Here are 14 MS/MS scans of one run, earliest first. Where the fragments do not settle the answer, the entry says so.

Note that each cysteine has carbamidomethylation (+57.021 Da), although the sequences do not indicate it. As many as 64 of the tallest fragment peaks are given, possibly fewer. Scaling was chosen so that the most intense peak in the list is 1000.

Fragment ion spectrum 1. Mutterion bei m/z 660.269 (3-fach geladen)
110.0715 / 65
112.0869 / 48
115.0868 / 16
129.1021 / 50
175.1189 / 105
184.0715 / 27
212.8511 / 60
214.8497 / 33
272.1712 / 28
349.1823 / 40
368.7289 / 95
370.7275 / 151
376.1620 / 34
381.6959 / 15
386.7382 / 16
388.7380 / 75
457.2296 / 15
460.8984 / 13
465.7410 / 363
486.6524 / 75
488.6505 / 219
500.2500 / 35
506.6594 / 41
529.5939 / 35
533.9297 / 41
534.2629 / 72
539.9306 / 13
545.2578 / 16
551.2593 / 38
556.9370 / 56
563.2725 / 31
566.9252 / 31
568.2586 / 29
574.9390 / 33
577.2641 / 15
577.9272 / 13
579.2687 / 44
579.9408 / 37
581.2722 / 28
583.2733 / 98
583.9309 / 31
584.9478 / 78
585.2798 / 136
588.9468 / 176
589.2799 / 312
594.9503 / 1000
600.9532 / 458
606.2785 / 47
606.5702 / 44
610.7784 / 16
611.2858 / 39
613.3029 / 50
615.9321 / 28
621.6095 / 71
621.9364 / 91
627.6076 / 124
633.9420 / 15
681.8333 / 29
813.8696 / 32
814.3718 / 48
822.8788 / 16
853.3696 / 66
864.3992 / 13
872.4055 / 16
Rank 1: GGS(+79.97)GYHSRS(+79.97)PARQESSR 40%; else GGSGY(+79.97)HSRS(+79.97)PARQESSR 30%; else GGSGYHS(+79.97)RS(+79.97)PARQESSR 20%; else other 10%
Positional isomers that this scan does not fully resolve.
Matched peaks, assuming the first:
immonium H	110.0715
immonium R-NH3	112.0869
y1	175.1189
b3-H3PO4	184.0715
y3	349.1823
y6^2	381.6959
y8-NH3^2	457.2296
y8^2	465.7410
y9-H3PO4^2	500.2500
y5	606.2785
parent-H3PO4^3	627.6076

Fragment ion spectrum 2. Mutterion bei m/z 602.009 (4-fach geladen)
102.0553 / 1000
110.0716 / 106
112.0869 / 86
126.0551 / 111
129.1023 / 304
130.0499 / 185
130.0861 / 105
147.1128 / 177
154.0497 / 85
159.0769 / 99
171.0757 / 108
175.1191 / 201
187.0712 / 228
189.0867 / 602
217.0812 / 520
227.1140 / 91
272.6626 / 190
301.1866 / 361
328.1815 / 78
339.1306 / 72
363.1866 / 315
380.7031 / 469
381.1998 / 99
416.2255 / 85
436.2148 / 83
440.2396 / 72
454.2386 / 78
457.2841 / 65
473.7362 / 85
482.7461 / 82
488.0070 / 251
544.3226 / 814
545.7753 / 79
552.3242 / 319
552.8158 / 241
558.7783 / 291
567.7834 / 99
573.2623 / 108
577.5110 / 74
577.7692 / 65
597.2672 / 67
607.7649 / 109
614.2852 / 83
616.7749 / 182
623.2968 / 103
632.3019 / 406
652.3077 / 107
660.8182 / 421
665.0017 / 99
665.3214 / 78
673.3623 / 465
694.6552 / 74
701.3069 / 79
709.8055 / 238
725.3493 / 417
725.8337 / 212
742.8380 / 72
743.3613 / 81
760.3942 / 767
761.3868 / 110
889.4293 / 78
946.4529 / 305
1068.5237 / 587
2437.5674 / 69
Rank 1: SESHRKS(+79.97)LGS(+79.97)TEGESESRPGK 55%; else SESHRKS(+79.97)LGST(+79.97)EGESESRPGK 35%
Positional isomers that this scan does not fully resolve.
Matched peaks, assuming the first:
immonium E	102.0553
immonium H	110.0716
immonium R-NH3	112.0869
y1-H2O	129.1023
y1-NH3	130.0861
y1	147.1128
int(EG-CO)	159.0769
int(EG)	187.0712
a2	189.0867
b2	217.0812
y5^2	272.6626
y3	301.1866
y6-H2O^2	328.1815
b6^2	363.1866
y7^2	380.7031
int(SHR)	381.1998
y8-H2O^2	436.2148
b8-H3PO4^2	454.2386
y4	457.2841
y9^2	473.7362
b9-H3PO4^2	482.7461
y5	544.3226
parent-H3PO4^4	577.5110
b5	597.2672
b11-H3PO4^2	616.7749
y12-H3PO4^2	623.2968
y6	673.3623
y18^3	701.3069
b13-H3PO4^2	709.8055
y7-NH3	743.3613
y7	760.3942
y8	889.4293
y9	946.4529

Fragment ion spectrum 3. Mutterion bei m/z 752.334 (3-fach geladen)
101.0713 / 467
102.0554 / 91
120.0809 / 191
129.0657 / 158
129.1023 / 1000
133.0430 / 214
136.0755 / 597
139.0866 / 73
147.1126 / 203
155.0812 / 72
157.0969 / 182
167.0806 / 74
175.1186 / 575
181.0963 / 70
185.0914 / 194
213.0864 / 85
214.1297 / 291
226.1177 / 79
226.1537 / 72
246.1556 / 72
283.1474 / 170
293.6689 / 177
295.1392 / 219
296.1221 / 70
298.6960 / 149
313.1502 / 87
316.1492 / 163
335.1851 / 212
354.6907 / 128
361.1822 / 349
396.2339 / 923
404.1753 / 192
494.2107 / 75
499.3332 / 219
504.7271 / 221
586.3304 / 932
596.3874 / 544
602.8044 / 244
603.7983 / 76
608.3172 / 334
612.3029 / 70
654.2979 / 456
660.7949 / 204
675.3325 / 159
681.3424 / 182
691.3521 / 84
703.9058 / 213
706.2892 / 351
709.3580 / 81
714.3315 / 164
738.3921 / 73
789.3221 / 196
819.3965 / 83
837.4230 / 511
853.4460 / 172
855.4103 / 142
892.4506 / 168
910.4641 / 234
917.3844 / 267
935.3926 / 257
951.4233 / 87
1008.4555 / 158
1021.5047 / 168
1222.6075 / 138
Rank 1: RGS(+79.97)LPDTQPSQGPST(+79.97)PKGER 90%; else RGS(+79.97)LPDTQPSQGPS(+79.97)TPKGER 5%
Positional isomers that this scan does not fully resolve.
Matched peaks, assuming the first:
immonium Q	101.0713
immonium E	102.0554
int(GP)	155.0812
int(PS-CO)	157.0969
int(PS-H2O)	167.0806
y1	175.1186
y3^2	181.0963
int(PS)	185.0914
int(PD)	213.0864
b2	214.1297
int(QP)	226.1177
int(PK)	226.1537
b3-H3PO4	283.1474
y5^2	293.6689
int(QPS-H2O)	295.1392
int(QPS)	313.1502
y6-H3PO4^2	335.1851
y3	361.1822
b4-H3PO4	396.2339
b7^2	404.1753
b4	494.2107
y9^2	504.7271
y5	586.3304
b12-H3PO4^2	603.7983
b6-H3PO4	608.3172
y12^2	660.7949
b6	706.2892
b7-H3PO4	709.3580
b7-H2O	789.3221
b8-H3PO4	837.4230
y8-H3PO4	853.4460
y9-H3PO4	910.4641
b8-H2O	917.3844
b8	935.3926
y8	951.4233
y9	1008.4555
b10-H3PO4	1021.5047
y12-H3PO4	1222.6075

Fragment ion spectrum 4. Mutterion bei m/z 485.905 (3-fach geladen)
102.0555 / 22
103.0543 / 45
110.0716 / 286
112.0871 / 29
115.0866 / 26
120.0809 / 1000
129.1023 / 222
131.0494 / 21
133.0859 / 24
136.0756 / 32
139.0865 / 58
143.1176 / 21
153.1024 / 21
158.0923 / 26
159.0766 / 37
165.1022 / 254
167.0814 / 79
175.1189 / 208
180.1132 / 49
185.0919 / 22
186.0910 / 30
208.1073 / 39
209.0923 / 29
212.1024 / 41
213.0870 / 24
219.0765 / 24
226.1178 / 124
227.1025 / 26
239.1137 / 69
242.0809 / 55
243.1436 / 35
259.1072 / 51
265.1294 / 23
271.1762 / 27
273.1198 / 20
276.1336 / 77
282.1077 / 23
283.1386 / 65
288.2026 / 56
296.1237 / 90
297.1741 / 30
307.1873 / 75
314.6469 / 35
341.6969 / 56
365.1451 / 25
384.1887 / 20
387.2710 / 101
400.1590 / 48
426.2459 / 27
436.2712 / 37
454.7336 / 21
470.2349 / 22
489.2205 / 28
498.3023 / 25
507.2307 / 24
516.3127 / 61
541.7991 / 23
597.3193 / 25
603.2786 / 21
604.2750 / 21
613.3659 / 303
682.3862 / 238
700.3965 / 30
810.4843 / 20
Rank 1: FQTGNKS(+79.97)PEVLR 98%
Matched peaks:
immonium E	102.0555
immonium R-NH3	112.0871
immonium F	120.0809
y1-NH3	158.0923
int(TG)	159.0766
y1	175.1189
int(PE-H2O)	209.0923
int(PE)	227.1025
int(NK)	243.1436
b2-NH3	259.1072
y2-NH3	271.1762
int(TGN)	273.1198
b2	276.1336
y2	288.2026
y5^2	307.1873
y6-H3PO4^2	341.6969
y3	387.2710
y7^2	454.7336
y4-H2O	498.3023
y4	516.3127
y10-H3PO4^2	541.7991
y5	613.3659
y6-H3PO4	682.3862
y7-H3PO4	810.4843

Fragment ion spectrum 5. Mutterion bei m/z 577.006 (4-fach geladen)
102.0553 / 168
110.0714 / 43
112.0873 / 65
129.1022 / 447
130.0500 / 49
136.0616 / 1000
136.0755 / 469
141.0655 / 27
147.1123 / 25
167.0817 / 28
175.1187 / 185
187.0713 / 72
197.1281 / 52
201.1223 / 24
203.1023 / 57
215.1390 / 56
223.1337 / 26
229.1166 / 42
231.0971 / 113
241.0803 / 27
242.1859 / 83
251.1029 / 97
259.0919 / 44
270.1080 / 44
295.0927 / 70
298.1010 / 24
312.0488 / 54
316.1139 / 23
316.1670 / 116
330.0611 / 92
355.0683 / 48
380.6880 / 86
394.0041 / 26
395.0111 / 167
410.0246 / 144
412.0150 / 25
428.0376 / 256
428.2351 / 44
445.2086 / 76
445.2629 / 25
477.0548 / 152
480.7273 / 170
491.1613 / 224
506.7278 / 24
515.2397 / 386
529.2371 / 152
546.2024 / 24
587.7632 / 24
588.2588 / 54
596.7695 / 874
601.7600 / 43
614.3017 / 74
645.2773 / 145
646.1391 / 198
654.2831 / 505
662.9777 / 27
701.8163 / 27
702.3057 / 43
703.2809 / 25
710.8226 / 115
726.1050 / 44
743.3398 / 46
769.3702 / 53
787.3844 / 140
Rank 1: LKTEEGEIDYS(+79.97)AEEGENRR 99%
Matched peaks:
immonium E	102.0553
immonium R-NH3	112.0873
immonium Y	136.0755
y1	175.1187
int(EG)	187.0713
int(ID-CO)	201.1223
int(TE-CO)	203.1023
y3^2	223.1337
int(ID)	229.1166
int(TE)	231.0971
int(EE-H2O)	241.0803
b2	242.1859
int(EE)	259.0919
int(EEG-H2O)	298.1010
int(EEG)	316.1139
y5^2	316.1670
y6^2	380.6880
y3-NH3	428.2351
y7^2	445.2086
y3	445.2629
y8^2	480.7273
y9-H3PO4^2	515.2397
y10-H3PO4^2	596.7695
y5-NH3	614.3017
y11-H3PO4^2	654.2831
y12-H3PO4^2	710.8226
y6-NH3	743.3398
b7-H2O	769.3702
b7	787.3844

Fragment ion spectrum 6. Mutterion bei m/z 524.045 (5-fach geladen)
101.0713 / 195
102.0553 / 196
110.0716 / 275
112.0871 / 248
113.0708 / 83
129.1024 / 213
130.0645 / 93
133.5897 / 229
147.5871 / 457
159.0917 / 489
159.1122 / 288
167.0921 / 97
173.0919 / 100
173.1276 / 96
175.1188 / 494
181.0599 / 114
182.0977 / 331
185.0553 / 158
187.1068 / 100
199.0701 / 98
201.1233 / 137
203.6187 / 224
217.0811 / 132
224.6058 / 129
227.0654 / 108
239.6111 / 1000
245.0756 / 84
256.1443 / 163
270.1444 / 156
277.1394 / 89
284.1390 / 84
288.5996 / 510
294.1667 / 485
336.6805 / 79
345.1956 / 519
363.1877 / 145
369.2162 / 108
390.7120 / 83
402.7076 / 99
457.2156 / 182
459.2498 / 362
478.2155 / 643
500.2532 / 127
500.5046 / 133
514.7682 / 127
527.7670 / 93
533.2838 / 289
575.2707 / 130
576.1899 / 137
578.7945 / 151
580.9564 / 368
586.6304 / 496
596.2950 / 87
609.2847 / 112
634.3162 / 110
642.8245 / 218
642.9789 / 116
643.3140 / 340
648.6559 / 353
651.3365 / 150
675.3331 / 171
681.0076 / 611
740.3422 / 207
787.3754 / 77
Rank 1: RHS(+79.97)DPWGRQDQQQLDRPFNR 99%
Matched peaks:
immonium Q	101.0713
immonium H	110.0716
immonium R-NH3	112.0871
b2^2	147.5871
immonium W	159.0917
y1	175.1188
b3-H3PO4^2	182.0977
b4-H3PO4^2	239.6111
int(PW-CO)	256.1443
b2-NH3	277.1394
int(PW)	284.1390
b4^2	288.5996
b2	294.1667
y5-NH3^2	336.6805
y5^2	345.1956
b3-H3PO4	363.1877
y6^2	402.7076
int(GRQD)	457.2156
y7^2	459.2498
b4-H3PO4	478.2155
y8-NH3^2	514.7682
y4	533.2838
b5-H3PO4	575.2707
b4	576.1899
y9-NH3^2	578.7945
y14^3	586.6304
b10-H3PO4^2	609.2847
y10-NH3^2	642.8245
y15^3	648.6559
y10^2	651.3365
y16^3	681.0076
int(PWGRQD)	740.3422

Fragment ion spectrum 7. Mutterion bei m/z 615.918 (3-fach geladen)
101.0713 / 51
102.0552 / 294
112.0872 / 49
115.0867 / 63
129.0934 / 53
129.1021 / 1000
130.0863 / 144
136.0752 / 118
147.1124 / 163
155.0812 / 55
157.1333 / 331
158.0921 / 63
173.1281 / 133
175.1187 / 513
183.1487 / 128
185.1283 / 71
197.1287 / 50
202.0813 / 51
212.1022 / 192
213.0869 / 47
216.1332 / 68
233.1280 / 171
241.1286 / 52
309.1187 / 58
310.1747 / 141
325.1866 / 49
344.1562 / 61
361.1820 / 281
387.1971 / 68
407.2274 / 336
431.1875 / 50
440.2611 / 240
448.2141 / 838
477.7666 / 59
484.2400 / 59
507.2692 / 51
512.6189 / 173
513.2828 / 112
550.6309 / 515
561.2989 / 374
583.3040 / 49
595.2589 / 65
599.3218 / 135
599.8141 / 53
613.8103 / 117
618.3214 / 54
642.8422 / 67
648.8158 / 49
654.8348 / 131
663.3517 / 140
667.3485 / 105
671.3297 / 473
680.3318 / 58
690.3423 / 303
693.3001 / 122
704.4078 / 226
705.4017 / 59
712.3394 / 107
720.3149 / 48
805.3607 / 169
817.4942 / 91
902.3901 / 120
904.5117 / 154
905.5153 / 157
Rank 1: AISETEENS(+79.97)DELSGER 40%; else AIS(+79.97)ETEENSDELSGER 30%; else AISET(+79.97)EENSDELSGER 20%
Positional isomers that this scan does not fully resolve.
Matched peaks, assuming the first:
immonium E	102.0552
immonium R-NH3	112.0872
a2	157.1333
y1-NH3	158.0921
y1	175.1187
b2	185.1283
y3-NH3	344.1562
y3	361.1820
y4-NH3	431.1875
y4	448.2141
b5-H2O	484.2400
y5	561.2989
y6	690.3423
y7	805.3607

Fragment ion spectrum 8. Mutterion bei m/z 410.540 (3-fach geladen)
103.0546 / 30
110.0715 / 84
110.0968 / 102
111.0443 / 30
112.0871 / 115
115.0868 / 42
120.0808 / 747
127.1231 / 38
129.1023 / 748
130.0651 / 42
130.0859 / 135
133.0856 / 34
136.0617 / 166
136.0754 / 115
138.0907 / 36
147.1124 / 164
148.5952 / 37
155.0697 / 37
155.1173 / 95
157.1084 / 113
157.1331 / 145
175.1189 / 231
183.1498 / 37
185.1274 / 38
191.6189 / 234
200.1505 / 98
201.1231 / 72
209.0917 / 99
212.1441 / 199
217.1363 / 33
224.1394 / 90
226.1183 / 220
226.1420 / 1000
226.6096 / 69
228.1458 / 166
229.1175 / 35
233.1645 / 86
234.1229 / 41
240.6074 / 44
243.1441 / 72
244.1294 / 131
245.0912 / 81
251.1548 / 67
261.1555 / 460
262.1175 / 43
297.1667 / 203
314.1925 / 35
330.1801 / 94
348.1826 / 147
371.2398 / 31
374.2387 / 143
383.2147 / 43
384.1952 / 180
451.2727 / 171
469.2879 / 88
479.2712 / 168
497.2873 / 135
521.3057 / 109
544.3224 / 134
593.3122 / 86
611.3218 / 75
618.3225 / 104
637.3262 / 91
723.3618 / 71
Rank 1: RAS(+79.97)SLNFLNK 70%; else RASS(+79.97)LNFLNK 25%
Positional isomers that this scan does not fully resolve.
Matched peaks, assuming the first:
immonium R-NH3	112.0871
immonium F	120.0808
y1-H2O	129.1023
y1-NH3	130.0859
y1	147.1124
a2	200.1505
b2	228.1458
y2-H2O	243.1441
y2-NH3	244.1294
y2	261.1555
b3-H3PO4	297.1667
y3	374.2387
b4-H3PO4	384.1952
b5-H3PO4	497.2873
y4	521.3057
b6-H3PO4	611.3218
y5-NH3	618.3225

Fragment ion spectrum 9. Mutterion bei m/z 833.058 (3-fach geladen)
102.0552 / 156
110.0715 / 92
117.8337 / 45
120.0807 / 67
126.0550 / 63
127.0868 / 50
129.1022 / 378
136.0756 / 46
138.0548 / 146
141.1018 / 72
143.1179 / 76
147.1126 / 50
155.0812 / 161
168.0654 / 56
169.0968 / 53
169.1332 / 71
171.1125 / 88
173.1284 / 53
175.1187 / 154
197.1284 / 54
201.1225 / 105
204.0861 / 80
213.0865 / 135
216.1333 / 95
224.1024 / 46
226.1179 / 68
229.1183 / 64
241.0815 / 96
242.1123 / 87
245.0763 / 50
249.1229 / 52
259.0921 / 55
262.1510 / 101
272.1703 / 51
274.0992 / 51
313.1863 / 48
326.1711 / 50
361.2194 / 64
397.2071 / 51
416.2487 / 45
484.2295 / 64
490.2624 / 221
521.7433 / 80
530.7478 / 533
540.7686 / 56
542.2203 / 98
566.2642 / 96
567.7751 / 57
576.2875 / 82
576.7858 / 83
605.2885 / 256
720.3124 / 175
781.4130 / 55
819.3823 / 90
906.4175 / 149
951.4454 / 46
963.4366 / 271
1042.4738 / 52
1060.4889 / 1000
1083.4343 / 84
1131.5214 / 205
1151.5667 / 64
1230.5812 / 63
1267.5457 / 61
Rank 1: SKSISSS(+79.97)NPDLAVAPGSVDDEVSR 45%; else SKSIS(+79.97)SSNPDLAVAPGSVDDEVSR 30%; else SKSISS(+79.97)SNPDLAVAPGSVDDEVSR 20%
Positional isomers that this scan does not fully resolve.
Matched peaks, assuming the first:
immonium E	102.0552
int(PG-CO)	127.0868
int(AP-CO)	141.1018
int(AV-CO)	143.1179
int(PG)	155.0812
int(AP)	169.0968
int(AV)	171.1125
int(SI-CO)	173.1284
y1	175.1187
int(SI)	201.1225
int(PD)	213.0865
b2	216.1333
int(PGS-H2O)	224.1024
int(APG)	226.1179
int(DL)	229.1183
int(PGS)	242.1123
int(DE)	245.0763
y2	262.1510
int(PDL)	326.1711
y3	361.2194
int(PDLA)	397.2071
b4	416.2487
y4	490.2624
y10-H2O^2	521.7433
y10^2	530.7478
b10^2	542.2203
y11^2	566.2642
y5	605.2885
y6	720.3124
y7	819.3823
y8	906.4175
y9	963.4366
y10-H2O	1042.4738
y10	1060.4889
b10	1083.4343
y11	1131.5214
y12	1230.5812
b12	1267.5457

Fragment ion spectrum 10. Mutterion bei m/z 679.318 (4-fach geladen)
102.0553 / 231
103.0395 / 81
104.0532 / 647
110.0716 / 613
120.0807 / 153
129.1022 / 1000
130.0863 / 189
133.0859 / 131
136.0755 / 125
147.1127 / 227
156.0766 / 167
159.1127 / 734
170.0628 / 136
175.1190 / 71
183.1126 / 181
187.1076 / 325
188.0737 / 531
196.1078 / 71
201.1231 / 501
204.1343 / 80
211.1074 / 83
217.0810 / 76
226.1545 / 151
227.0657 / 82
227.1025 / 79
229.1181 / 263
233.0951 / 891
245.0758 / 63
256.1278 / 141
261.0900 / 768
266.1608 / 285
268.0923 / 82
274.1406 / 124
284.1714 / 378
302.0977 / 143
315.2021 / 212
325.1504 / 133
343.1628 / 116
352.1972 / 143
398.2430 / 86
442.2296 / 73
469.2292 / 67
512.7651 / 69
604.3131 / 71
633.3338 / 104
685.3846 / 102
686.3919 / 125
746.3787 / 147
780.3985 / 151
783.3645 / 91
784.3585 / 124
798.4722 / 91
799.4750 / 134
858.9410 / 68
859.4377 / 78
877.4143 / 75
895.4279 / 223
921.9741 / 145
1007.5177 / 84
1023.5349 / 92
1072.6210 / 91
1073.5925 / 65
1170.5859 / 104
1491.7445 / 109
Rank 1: MEVEDGLGS(+79.97)PKPEEIKDFSYVHK 90%
Matched peaks:
immonium E	102.0553
immonium M	104.0532
immonium H	110.0716
immonium F	120.0807
y1-H2O	129.1022
y1-NH3	130.0863
immonium Y	136.0755
y1	147.1127
a2	233.0951
b2	261.0900
y2-H2O	266.1608
y2	284.1714
int(EDG)	302.0977
int(DGLG)	343.1628
int(PEEI)	469.2292
y5	633.3338
y12^2	746.3787
y6	780.3985
y7-H2O	877.4143
y7	895.4279
y16-H3PO4^2	921.9741
y12	1491.7445

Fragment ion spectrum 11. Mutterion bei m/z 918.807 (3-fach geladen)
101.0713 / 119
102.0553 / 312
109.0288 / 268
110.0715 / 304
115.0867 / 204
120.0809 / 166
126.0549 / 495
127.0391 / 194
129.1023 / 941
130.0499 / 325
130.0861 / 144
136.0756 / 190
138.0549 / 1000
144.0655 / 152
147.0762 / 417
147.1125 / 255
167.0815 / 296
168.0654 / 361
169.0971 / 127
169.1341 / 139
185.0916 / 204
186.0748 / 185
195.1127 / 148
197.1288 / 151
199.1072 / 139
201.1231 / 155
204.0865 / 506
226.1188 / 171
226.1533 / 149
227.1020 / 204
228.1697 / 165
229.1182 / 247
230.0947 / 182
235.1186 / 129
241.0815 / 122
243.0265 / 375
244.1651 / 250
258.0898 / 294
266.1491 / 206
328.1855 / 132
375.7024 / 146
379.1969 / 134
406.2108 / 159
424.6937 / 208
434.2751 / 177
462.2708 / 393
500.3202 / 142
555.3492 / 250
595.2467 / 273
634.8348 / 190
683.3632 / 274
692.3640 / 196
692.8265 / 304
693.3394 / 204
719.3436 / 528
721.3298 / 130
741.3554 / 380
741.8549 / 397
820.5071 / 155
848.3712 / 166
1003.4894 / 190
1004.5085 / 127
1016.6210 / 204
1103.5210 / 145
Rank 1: VEVKVPPAPVPCPPPSPGPSAVPSS(+79.97)PK 50%; else VEVKVPPAPVPCPPPSPGPSAVPS(+79.97)SPK 35%; else other 15%
Positional isomers that this scan does not fully resolve.
Matched peaks, assuming the first:
immonium E	102.0553
y1-H2O	129.1023
y1-NH3	130.0861
y1	147.1125
a2	201.1231
y2-H2O	226.1533
b2	229.1182
y2	244.1651
int(PPA)	266.1491
b3	328.1855
int(PPPS)	379.1969
int(PPAPV)	462.2708
b5	555.3492
y5	595.2467
y15-H3PO4^2	692.3640
y14^2	692.8265
y15^2	741.3554
y15^2 M+1	741.8549
y20^2	1003.4894
b10	1016.6210
y11	1103.5210

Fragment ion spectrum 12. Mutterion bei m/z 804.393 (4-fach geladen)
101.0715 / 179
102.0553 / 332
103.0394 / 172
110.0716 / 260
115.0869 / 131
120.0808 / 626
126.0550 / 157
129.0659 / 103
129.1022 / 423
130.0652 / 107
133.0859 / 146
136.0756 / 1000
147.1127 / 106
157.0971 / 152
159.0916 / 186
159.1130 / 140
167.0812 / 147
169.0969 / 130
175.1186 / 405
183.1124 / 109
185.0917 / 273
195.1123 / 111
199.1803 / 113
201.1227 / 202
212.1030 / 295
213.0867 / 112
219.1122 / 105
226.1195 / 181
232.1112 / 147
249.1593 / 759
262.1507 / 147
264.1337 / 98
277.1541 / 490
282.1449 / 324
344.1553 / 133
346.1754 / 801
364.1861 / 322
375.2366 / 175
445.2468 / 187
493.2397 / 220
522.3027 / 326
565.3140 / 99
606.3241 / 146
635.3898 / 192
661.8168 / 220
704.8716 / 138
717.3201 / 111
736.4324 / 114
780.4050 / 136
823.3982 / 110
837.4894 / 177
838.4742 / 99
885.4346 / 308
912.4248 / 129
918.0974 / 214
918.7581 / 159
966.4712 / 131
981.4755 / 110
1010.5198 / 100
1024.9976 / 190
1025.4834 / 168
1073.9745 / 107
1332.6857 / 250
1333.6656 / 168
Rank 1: YLSVPPSPNISTSESRS(+79.97)PPEGDTTLFLSR 45%; else YLSVPPSPNISTS(+79.97)ESRSPPEGDTTLFLSR 15%; else YLSVPPSPNISTSES(+79.97)RSPPEGDTTLFLSR 15%; else YLSVPPSPNIST(+79.97)SESRSPPEGDTTLFLSR 10%
Positional isomers that this scan does not fully resolve.
Matched peaks, assuming the first:
immonium E	102.0553
immonium F	120.0808
immonium Y	136.0756
int(PS-CO)	157.0971
int(PS-H2O)	167.0812
y1	175.1186
int(LS-H2O)	183.1124
int(PS)	185.0917
int(PP)	195.1123
int(LS)	201.1227
int(PN)	212.1030
a2	249.1593
y2	262.1507
int(PPS-H2O)	264.1337
b2	277.1541
int(PPS)	282.1449
b3-H2O	346.1754
b3	364.1861
y3	375.2366
b4-H2O	445.2468
int(PPSPN)	493.2397
y4	522.3027
int(PPSPNI)	606.3241
y5	635.3898
y6	736.4324
y7	837.4894
y25^3	918.0974
y18-H3PO4^2	981.4755
y19-H3PO4^2	1024.9976
y19^2	1073.9745
y12	1332.6857

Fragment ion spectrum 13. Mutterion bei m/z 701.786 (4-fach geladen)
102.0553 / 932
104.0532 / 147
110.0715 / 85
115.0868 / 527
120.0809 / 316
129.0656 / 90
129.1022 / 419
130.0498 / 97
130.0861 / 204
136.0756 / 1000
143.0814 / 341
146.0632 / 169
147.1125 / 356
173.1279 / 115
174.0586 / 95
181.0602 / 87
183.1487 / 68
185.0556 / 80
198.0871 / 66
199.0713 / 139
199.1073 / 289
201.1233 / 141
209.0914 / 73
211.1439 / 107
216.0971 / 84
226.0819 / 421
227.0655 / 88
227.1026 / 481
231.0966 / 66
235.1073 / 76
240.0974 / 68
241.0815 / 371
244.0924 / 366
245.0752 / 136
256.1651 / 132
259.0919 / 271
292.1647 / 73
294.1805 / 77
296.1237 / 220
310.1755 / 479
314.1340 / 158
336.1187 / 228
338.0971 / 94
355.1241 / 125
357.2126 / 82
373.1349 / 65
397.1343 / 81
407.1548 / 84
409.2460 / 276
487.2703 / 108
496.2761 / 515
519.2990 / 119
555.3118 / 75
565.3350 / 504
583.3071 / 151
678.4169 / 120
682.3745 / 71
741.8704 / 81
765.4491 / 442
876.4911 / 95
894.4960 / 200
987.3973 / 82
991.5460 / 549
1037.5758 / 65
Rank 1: AAYGDLS(+79.97)S(+79.97)EEEEENEPESLGVVYK 60%; else AAY(+79.97)GDLS(+79.97)SEEEEENEPESLGVVYK 20%; else AAY(+79.97)GDLSS(+79.97)EEEEENEPESLGVVYK 15%
Positional isomers that this scan does not fully resolve.
Matched peaks, assuming the first:
immonium E	102.0553
a2	115.0868
y1-H2O	129.1022
y1-NH3	130.0861
immonium Y	136.0756
b2	143.0814
y1	147.1125
int(SL-CO)	173.1279
int(EP-CO)	199.1073
int(SL)	201.1233
int(EP-H2O)	209.0914
int(EN-CO)	216.0971
int(EN-H2O)	226.0819
int(EP)	227.1026
int(EE-CO)	231.0966
int(AY)	235.1073
int(EE-H2O)	241.0815
int(EN)	244.0924
int(GVV)	256.1651
int(EE)	259.0919
y2-H2O	292.1647
int(PES-H2O)	296.1237
y2	310.1755
int(PES)	314.1340
int(YGD)	336.1187
int(EEN-H2O)	355.1241
int(SLGV)	357.2126
int(EEN)	373.1349
int(AYGD)	407.1548
y3	409.2460
y9-H2O^2	487.2703
y9^2	496.2761
y5	565.3350
int(PESLGV)	583.3071
y6	678.4169
y7	765.4491
y8	894.4960
y9	991.5460

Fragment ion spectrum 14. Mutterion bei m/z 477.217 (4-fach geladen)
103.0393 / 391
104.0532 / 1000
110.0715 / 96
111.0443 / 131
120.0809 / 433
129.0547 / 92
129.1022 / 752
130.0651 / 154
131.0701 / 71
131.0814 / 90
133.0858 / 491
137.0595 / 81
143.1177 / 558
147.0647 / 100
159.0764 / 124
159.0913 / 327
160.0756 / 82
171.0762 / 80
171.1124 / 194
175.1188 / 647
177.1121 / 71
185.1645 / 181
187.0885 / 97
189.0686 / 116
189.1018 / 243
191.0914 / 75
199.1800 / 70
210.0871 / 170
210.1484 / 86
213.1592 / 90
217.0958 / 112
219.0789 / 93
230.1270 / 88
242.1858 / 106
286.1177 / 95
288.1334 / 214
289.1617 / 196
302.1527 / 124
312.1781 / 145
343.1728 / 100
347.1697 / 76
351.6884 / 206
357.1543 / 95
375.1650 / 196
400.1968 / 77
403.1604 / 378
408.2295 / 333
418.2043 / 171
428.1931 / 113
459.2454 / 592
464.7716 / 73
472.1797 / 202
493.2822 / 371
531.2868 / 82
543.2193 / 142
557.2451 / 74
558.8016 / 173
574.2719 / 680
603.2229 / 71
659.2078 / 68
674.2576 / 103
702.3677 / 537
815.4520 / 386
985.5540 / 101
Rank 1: ASS(+79.97)FADMMGILKDFHR 95%
Matched peaks:
immonium M	104.0532
immonium H	110.0715
immonium F	120.0809
a2	131.0814
int(GI-CO)	143.1177
b2	159.0764
int(GI)	171.1124
y1	175.1188
int(MG)	189.0686
y3^2	230.1270
int(LK)	242.1858
int(MGI)	302.1527
y2	312.1781
y5-NH3^2	343.1728
y5^2	351.6884
b4-H3PO4	375.1650
y6^2	408.2295
y3	459.2454
y7^2	464.7716
y8^2	493.2822
y4-NH3	557.2451
y9^2	558.8016
y4	574.2719
b6	659.2078
y5	702.3677
y6	815.4520
y8	985.5540

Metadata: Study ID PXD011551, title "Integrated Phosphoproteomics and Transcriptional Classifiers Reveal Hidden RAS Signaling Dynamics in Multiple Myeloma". The sample was sourced from Homo sapiens. Experimental condition: health: multiple myeloma; strain: AMO-1; extract: phosphopeptide enrichment (Fe3+-IMAC). The digesting enzyme was trypsin. Mass spectrometer: Q Exactive Plus. Fragmentation method: HCD.